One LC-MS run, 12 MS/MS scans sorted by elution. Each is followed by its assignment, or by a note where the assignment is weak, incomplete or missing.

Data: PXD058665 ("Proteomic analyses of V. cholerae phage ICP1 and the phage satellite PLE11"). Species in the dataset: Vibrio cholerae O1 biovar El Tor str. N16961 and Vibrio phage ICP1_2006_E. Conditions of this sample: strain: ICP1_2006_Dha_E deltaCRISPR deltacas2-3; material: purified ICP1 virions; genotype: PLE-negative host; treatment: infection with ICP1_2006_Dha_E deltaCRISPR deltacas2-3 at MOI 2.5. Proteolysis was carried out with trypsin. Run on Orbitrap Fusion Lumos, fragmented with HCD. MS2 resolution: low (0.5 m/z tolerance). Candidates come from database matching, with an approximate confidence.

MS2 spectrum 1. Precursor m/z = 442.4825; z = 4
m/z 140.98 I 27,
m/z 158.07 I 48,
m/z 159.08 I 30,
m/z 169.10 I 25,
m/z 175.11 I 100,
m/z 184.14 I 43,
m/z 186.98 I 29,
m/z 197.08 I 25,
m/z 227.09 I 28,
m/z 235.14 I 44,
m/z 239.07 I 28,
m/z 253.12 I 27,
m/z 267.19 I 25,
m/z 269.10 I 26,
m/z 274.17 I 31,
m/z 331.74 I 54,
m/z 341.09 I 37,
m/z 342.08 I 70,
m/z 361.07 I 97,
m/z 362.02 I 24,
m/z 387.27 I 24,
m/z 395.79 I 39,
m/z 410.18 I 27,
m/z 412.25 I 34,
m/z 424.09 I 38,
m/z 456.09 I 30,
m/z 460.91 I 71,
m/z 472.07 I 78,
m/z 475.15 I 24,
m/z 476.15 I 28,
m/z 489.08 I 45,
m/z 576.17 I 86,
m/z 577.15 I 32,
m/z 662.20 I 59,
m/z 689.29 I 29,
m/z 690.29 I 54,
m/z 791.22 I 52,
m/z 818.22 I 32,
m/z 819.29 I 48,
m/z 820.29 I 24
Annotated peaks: 175.11: y(1) +R, 361.07: y(3) +GQ(deam), 489.08: y(4) +Q, 576.17: y(5) +S, 689.29: y(6) +L, 410.18: y(7) 2+ +E, 475.15: b(8) 2+, 818.22: y(7) or y(14) 2+, 362.02: y(3) 13C, 577.15: y(5) 13C
Putative peptide: MKDALRPHELSQGQ(deam)R
Est. probability: 75%
Not ruled out: MKDALRPHELSQ(deam)GQR (15%)
The peaks do not settle the modification site.

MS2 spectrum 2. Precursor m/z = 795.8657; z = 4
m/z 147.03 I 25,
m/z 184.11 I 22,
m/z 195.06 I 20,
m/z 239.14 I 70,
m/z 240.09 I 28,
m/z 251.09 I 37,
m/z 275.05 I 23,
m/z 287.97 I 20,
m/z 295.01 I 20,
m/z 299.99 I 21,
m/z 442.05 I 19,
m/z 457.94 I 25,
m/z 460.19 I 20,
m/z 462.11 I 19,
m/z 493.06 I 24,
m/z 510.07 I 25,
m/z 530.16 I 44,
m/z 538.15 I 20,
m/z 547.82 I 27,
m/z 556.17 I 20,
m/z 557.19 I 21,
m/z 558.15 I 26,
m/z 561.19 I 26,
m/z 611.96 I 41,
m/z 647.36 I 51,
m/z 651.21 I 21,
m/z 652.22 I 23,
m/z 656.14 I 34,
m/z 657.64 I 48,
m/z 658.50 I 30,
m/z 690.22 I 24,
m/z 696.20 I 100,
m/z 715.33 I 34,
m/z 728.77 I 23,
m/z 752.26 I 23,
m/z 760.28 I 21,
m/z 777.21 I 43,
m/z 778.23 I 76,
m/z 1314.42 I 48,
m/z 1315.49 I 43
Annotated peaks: 147.03: y(1) +K, 275.05: y(3) +GA, 460.19: y(5) +GQ, 561.19: y(6) +T, 690.22: y(7) +E, 777.21: y(8) +S, 457.94: y(9) 2+ +H, 1314.42: y(13), 657.64: y(13) 2+, 647.36: y(18) 3+, 656.14: b(12) 2+, 442.05: y(5)-H2O, 760.28: y(8)-NH3, 547.82: b(10)-H2O 2+, 1315.49: y(13) 13C
Putative peptide: QQM(ox)TNLHAGDQAYMFLPSDTHSETGQGAK isolated at M+1
Est. probability: 85%
Modifications: oxidation on M3
Bonds covered: 10 of 28
Order not shown by the fragments: Q1-Q11, Y13-L16, P17-T20, G25-Q26, G27-A28

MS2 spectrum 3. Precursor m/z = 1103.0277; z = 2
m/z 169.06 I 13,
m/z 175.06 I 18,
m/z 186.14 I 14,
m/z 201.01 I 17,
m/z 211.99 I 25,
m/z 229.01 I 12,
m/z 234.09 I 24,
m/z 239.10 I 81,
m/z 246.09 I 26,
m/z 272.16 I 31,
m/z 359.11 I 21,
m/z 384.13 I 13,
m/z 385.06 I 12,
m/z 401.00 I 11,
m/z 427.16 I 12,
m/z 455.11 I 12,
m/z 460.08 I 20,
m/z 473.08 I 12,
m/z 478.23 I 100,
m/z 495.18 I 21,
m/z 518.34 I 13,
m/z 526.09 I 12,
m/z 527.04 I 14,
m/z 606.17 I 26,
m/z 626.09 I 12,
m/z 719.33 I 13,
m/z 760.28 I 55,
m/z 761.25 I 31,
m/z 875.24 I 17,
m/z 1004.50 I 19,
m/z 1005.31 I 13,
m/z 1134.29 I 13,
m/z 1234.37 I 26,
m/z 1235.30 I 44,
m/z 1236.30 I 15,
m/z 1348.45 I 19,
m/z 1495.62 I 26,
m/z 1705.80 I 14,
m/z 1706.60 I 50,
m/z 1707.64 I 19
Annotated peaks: 175.06: y(1) +R, 246.09: y(2) +A, 518.34: y(4) +E(me)E, 760.28: y(6) +IE, 875.24: y(7) +D, 1004.50: y(8) +E, 1234.37: y(10) +TE, 1705.80: y(14), 201.01: b(2) +VT, 229.01: y(2)-NH3, 761.25: y(6) 13C, 1005.31: y(8) 13C
Putative peptide: VTGQNPNFLTEEDIEE(me)EAR
Est. probability: 40%
Not ruled out: VTGQNPNFLTEEDIEEE(me)AR (40%)
The peaks do not settle the modification site.

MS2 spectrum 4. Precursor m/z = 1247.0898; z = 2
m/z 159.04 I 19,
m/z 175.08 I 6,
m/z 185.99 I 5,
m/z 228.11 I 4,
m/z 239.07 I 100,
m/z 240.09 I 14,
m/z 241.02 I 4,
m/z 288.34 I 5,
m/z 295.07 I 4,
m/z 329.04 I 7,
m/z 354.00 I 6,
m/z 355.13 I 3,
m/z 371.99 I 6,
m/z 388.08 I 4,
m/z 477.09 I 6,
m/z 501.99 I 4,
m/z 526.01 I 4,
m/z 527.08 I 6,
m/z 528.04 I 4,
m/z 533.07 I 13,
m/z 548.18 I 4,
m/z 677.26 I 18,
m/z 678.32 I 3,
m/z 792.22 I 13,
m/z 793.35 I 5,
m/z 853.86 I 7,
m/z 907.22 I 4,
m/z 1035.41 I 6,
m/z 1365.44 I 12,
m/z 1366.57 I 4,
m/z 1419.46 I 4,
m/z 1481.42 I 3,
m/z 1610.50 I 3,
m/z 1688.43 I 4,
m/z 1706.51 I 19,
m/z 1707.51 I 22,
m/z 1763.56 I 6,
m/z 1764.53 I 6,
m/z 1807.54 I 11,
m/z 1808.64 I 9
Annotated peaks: 175.08: y(1) +R, 548.18: y(4) +FII, 677.26: y(5) +E, 792.22: y(6) +D, 907.22: y(7) +D, 1035.41: y(8) +K, 1706.51: y(14), 853.86: y(14) 2+, 1807.54: y(15) +T, 185.99: b(2) +AN, 371.99: b(3) +W, 354.00: b(3)-H2O, 159.04: imm(W), 678.32: y(5) 13C, 793.35: y(6) 13C, 1707.51: y(14) 13C, 1808.64: y(15) 13C
Putative peptide: ANWSNITPENSN(deam)EKDDEFIIR
Est. probability: 50%
Not ruled out: ANWSNITPEN(deam)SNEKDDEFIIR (40%)
The peaks do not settle the modification site.

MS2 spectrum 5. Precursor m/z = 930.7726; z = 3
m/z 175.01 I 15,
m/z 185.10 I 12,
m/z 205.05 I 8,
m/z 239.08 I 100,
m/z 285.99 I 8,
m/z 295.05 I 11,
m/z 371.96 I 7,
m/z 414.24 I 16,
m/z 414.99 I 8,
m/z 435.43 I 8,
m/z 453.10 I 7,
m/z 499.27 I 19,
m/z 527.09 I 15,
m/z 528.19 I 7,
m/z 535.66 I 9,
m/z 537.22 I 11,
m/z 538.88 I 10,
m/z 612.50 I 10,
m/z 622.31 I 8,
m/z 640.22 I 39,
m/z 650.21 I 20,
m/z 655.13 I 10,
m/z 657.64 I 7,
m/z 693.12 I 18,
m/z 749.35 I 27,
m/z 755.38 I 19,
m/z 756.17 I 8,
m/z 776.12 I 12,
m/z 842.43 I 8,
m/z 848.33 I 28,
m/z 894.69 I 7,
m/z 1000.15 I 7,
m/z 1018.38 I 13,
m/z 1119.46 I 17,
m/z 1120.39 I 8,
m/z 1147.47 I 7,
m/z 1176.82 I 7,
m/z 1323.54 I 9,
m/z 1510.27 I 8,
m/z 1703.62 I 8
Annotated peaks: 175.01: y(1) +R, 537.22: y(4) +C(cam)TT, 650.21: y(5) +L, 749.35: y(6) +V, 848.33: y(7) +V, 657.64: y(11) 2+, 1018.38: y(18) 2+, 414.24: b(3) +RQE, 527.09: b(4) +I, 640.22: b(5) +I, 755.38: b(6) +D, 842.43: b(7) +S, 622.31: b(5)-H2O, 499.27: a(4), 528.19: b(4) 13C
Putative peptide: RQEIIDSM(diox)GENNGFTSMVVLC(cam)TTR
Est. probability: 20%
Not ruled out: RQEIIDSMGENNGFTSM(diox)VVLC(cam)TTR (15%)
The peaks do not settle the modification site.

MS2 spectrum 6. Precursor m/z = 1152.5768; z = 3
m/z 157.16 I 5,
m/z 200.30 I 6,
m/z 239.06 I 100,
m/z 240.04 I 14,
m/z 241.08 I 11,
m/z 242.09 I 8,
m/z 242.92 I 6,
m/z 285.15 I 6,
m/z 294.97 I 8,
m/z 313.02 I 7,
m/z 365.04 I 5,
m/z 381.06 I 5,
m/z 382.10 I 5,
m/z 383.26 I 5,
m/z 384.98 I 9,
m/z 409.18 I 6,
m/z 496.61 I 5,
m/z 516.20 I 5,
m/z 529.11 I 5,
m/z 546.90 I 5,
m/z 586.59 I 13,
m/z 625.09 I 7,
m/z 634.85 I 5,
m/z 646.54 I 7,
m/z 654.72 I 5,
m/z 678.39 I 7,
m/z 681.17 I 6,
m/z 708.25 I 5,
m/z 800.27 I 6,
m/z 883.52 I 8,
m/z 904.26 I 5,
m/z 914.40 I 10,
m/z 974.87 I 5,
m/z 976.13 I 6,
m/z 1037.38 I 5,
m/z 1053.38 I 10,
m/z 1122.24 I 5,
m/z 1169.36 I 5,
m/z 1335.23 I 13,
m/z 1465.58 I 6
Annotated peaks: 409.18: y(3) +YVK, 313.02: b(4), 1053.38: b(11)-NH3, 285.15: a(4)
Putative peptide: AIGALNLNSSEQGTASYNSLEGQTNLQFHYVK isolated at M+1
Est. probability: 55%

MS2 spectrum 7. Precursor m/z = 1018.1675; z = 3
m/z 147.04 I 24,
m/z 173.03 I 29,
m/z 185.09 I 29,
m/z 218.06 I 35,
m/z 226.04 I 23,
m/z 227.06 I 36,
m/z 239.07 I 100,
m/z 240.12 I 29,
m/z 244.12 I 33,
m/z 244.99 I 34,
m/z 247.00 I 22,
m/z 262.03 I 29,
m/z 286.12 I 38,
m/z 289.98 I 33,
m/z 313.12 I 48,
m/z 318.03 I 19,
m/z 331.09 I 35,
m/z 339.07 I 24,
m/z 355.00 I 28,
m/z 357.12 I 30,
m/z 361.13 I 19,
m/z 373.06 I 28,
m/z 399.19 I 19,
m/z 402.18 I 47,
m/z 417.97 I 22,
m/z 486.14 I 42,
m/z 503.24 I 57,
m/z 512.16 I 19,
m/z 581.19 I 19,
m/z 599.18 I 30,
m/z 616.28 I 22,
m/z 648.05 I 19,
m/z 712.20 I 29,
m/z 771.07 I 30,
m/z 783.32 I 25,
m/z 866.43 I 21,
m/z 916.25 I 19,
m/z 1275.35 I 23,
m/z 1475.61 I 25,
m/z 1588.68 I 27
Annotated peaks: nothing assigned
Putative peptide: no peptide assigned

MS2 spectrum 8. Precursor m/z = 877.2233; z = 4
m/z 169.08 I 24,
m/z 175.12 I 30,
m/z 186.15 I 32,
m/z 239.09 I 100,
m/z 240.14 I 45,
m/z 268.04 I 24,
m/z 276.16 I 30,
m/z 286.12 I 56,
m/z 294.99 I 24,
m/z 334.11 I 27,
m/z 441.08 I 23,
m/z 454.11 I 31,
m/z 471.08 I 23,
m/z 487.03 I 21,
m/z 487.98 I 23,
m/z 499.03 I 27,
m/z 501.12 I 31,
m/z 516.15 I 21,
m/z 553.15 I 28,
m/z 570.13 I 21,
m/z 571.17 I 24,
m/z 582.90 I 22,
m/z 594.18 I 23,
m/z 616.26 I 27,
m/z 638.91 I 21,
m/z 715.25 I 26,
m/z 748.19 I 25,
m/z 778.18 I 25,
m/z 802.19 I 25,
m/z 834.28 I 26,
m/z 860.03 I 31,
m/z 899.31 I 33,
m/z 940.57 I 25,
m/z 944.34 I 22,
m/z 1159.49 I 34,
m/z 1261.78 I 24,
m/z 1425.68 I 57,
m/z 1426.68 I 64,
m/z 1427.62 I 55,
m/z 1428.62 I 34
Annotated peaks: 175.12: y(1) +R, 501.12: y(4) +VVK, 616.26: y(5) +N(deam), 715.25: y(6) +V, 899.31: y(8) +AL, 1425.68: y(14), 944.34: y(18) 2+, 286.12: b(3) +ADV, 471.08: b(5) +AN, 570.13: b(6) +V, 940.57: y(26)-H2O 3+, 268.04: b(3)-H2O, 454.11: b(5)-NH3, 553.15: b(6)-NH3
Putative peptide: ADVANVVGFIDDQQFGEFKPAVGTTALVN(deam)VVKR
Est. probability: 85%
Modifications: deamidation on N29
Mass error: +11.1 ppm
Bonds covered: 10 of 32
Order not shown by the fragments: A1-V3, A4-N5, V7-F15, G16-K19, P20-T25, A26-L27, V30-K32

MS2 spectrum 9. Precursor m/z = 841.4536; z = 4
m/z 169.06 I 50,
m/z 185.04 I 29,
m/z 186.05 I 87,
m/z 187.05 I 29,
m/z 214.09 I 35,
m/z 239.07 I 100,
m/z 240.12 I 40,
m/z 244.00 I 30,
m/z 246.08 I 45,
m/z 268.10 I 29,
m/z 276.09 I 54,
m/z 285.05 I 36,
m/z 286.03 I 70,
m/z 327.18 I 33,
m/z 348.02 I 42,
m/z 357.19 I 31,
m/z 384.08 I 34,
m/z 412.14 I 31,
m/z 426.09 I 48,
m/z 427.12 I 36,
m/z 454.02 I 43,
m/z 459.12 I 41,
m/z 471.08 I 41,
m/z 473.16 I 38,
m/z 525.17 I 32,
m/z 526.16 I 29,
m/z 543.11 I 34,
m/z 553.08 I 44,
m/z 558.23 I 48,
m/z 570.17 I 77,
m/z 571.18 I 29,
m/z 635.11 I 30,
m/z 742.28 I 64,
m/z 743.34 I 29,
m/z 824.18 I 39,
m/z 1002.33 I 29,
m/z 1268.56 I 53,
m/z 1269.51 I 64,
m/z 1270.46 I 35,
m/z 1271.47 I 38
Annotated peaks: 246.08: y(2) +VK, 459.12: y(4) +NV, 558.23: y(5) +V, 742.28: y(7) +AL, 1268.56: y(13), 635.11: y(13) 2+, 286.03: b(3) +ADV, 357.19: b(4) +A, 471.08: b(5) +N, 570.17: b(6) +V, 268.10: b(3)-H2O, 571.18: b(6) 13C, 743.34: y(7) 13C
Putative peptide: ADVANVVGFIDDQQFGE(me)FKPAVGTTALVNVVK
Est. probability: 20%
Not ruled out: ADVANVVGFID(me)DQQFGEFKPAVGTTALVNVVK (10%); ADVANVVGFIDD(me)QQFGEFKPAVGTTALVNVVK (10%)
The peaks do not settle the modification site.

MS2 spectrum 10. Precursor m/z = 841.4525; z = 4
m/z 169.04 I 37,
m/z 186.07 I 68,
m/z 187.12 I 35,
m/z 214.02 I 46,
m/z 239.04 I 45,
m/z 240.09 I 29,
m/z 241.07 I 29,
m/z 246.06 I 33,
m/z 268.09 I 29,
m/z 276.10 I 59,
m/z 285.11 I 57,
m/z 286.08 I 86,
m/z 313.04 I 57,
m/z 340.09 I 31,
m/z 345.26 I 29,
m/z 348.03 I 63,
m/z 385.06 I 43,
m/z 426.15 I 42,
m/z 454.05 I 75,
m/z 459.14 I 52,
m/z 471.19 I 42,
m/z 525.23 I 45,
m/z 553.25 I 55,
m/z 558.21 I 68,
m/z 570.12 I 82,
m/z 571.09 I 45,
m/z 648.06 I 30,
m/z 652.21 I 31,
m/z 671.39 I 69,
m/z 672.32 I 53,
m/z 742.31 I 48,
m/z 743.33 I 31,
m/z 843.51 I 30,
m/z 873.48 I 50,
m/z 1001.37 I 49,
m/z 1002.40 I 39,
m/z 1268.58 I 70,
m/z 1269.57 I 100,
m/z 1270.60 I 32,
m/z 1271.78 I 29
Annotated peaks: 246.06: y(2) +VK, 345.26: y(3) +V, 459.14: y(4) +N, 558.21: y(5) +V, 671.39: y(6) +L, 742.31: y(7) +A, 843.51: y(8) +T, 1001.37: y(10) +GT, 1268.58: y(13) +PAV, 286.08: b(3) +ADV, 471.19: b(5) +AN, 570.12: b(6) +V, 873.48: b(9) +VGF, 268.09: b(3)-H2O, 1002.40: y(10) 13C
Putative peptide: ADVANVVGFIDDQQFGE(me)FKPAVGTTALVNVVK
Est. probability: 20%
Not ruled out: ADVANVVGFID(me)DQQFGEFKPAVGTTALVNVVK (10%); ADVANVVGFIDD(me)QQFGEFKPAVGTTALVNVVK (10%)
The peaks do not settle the modification site.

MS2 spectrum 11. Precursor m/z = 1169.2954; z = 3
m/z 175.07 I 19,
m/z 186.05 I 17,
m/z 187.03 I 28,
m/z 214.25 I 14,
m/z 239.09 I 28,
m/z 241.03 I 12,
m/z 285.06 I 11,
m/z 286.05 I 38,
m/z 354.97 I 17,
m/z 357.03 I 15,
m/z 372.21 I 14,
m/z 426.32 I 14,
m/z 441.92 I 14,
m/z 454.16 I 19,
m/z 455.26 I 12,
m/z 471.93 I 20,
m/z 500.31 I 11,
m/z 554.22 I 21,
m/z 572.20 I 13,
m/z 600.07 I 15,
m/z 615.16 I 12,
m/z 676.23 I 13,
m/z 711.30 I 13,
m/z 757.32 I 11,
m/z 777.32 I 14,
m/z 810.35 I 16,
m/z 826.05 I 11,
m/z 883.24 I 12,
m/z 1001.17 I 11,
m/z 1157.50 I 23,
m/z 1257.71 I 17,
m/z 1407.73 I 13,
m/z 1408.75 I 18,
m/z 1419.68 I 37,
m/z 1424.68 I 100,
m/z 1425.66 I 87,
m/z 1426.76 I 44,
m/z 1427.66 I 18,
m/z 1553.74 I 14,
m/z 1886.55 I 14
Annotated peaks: 175.07: y(1) +R, 615.16: y(5), 500.31: y(9) 2+, 1157.50: y(11) +GT, 1424.68: y(14) +PAV, 777.32: y(15) 2+ +K, 187.03: b(2) +AD, 286.05: b(3) +V, 357.03: b(4) +A, 471.93: b(5) +N(deam), 285.06: y(2)-H2O, 810.35: y(7)-NH3, 1407.73: y(14)-NH3, 454.16: b(5)-H2O, 554.22: b(6)-NH3, 1425.66: y(14) 13C
Putative peptide: ADVAN(deam)VVGFIDDQQFGEFKPAVGTTALVNVVKR
Est. probability: 65%
Not ruled out: ADVANVVGFIDDQQFGEFKPAVGTTALVNVVKR isolated at M+1 (15%)

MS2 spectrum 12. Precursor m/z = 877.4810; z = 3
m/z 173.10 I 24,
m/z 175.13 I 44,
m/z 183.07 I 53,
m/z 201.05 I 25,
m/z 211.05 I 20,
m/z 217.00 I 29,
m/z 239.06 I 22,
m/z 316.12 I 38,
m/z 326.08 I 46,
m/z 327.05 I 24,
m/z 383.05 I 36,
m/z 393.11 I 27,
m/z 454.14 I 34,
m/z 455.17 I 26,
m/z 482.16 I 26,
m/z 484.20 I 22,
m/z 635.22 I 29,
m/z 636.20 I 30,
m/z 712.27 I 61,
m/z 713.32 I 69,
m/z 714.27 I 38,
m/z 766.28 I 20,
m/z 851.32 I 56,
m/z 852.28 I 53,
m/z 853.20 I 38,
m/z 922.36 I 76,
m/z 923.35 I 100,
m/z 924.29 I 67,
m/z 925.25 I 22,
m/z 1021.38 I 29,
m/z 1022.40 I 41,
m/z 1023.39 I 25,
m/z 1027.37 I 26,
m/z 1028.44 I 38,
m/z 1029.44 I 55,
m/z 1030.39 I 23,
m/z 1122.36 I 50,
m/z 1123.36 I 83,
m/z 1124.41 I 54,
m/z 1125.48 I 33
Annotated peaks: 175.13: y(1) +R, 393.11: y(3) +AF, 635.22: y(5) +VE(me), 851.32: y(7) +SE, 922.36: y(8) +A, 1021.38: y(9) +V, 1122.36: y(10) +T, 484.20: b(4), 712.27: b(6) +EV, 1027.37: b(9) +PFA
Putative peptide: KEIIEVPFAPLDGVTVASEVE(me)AFR
Est. probability: 75%
Not ruled out: KEIIEVPFAPLDGVTVASE(me)VEAFR (10%)
The peaks do not settle the modification site.